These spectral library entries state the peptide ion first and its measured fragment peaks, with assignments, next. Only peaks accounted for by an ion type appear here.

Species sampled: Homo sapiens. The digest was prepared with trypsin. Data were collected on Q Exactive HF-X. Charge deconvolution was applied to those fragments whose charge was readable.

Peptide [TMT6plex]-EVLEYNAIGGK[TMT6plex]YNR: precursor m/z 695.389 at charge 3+
102.055   3 (imm E)
136.076   14 (imm Y)
175.119   7 (y(1))
230.171   100 (intact tag)
331.219   3 (a(1))
359.213   8 (b(1))
405.246   2 (y(4)++)
458.282   7 (b(2))
543.372   16 (a(3))
571.367   64 (b(3))
700.408   11 (b(4))
863.475   5 (b(5))
906.500   3 (y(6)-NH3)
923.529   5 (y(6))
1036.612   3 (y(7))
1048.551   3 (b(7))
1384.757   4 (y(10))
Certainty: 99%

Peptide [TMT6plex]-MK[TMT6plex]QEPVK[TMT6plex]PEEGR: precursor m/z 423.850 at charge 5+
101.071   4 (imm Q)
102.055   8 (imm E)
112.087   3 (imm R-NH3)
158.093   6 (y(1)-NH3)
175.119   15 (y(1))
199.108   5 (internal EP-CO)
227.103   5 (internal EP)
230.171   100 (intact tag)
232.141   11 (y(2))
361.184   11 (y(3))
361.211   4 (b(1))
490.227   12 (y(4))
554.387   4 (internal PVK[TMT6plex])
587.280   44 (y(5))
690.475   15 (a(2))
718.470   49 (b(2))
818.534   45 (a(3))
944.539   20 (y(6))
947.577   26 (a(4))
975.572   54 (b(4))
1072.626   7 (b(5))
1140.662   10 (y(8))
1500.958   14 (a(7))
1510.942   3 (b(7)-H2O)
1528.952   12 (b(7))
Certainty: 99%

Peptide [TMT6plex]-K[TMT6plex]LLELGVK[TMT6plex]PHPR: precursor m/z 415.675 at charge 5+
102.055   9 (imm E)
110.072   11 (imm H)
158.093   3 (y(1)-NH3)
175.120   17 (y(1))
205.120   3 (y(3)++)
207.125   6 (internal PH-CO)
230.171   85 (intact tag)
235.120   17 (internal PH)
255.146   16 (y(2)-NH3)
272.173   39 (y(2))
409.232   10 (y(3))
455.320   6 (internal K[TMT6plex]P)
489.258   2 (y(4)-NH3)
506.285   42 (y(4))
514.359   12 (internal GVK[TMT6plex])
559.435   11 (a(1))
587.430   22 (b(1))
672.519   29 (a(2))
700.514   56 (b(2))
785.604   22 (a(3))
813.599   62 (b(3))
863.544   22 (y(5))
914.646   34 (a(4))
942.642   100 (b(4))
962.612   8 (y(6))
1002.610   2 (y(7)-NH3)
1019.634   36 (y(7))
1055.726   19 (b(5))
1094.736   7 (b(6)-H2O)
1112.748   46 (b(6))
1132.718   10 (y(8))
1211.817   4 (b(7))
1243.752   2 (y(9)-H2O)
1261.762   3 (y(9))
1569.075   23 (b(8))
Certainty: 99%

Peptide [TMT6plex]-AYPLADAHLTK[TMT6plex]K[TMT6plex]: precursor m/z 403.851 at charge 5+
110.072   29 (imm H)
136.076   57 (imm Y)
157.134   6 (internal LA-CO)
159.077   5 (internal AD-CO)
181.109   3 (internal AH-CO)
183.150   15 (internal PL-CO)
185.129   3 (internal LA)
187.072   5 (internal AD)
209.104   8 (internal AH)
211.145   5 (internal PL)
223.156   2 (internal HL-CO)
230.171   53 (intact tag)
251.151   4 (internal HL)
273.213   33 (a(1))
300.156   3 (internal LAD)
301.208   91 (b(1))
324.131   4 (internal DAH)
376.277   14 (y(1))
395.169   4 (internal ADAH)
397.209   2 (internal PLAD)
436.277   23 (a(2))
464.272   100 (b(2))
816.572   5 (y(3)-H2O)
834.584   14 (y(3))
947.668   46 (y(4))
1084.727   51 (y(5))
1155.765   45 (y(6))
1270.792   31 (y(7))
1323.818   3 (y(8)-H2O)
1341.828   53 (y(8))
1454.913   12 (y(9))
Certainty: 99%

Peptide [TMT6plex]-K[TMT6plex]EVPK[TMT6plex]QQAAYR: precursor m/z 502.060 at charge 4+
112.087   9 (imm R-NH3)
136.076   26 (imm Y)
158.093   15 (y(1)-NH3)
175.119   71 (y(1))
230.171   100 (intact tag)
321.156   7 (y(2)-NH3)
480.258   8 (y(4))
559.435   18 (a(1))
587.430   13 (b(1))
608.317   7 (y(5))
688.477   35 (a(2))
716.472   82 (b(2))
736.375   8 (y(6))
787.546   29 (a(3))
815.541   35 (b(3))
1190.687   47 (y(8))
1269.854   16 (b(5))
1289.756   8 (y(9))
1369.919   8 (a(6))
1397.912   17 (b(6))
1418.801   7 (y(10))
1525.970   33 (b(7))
1597.007   37 (b(8))
Certainty: 99%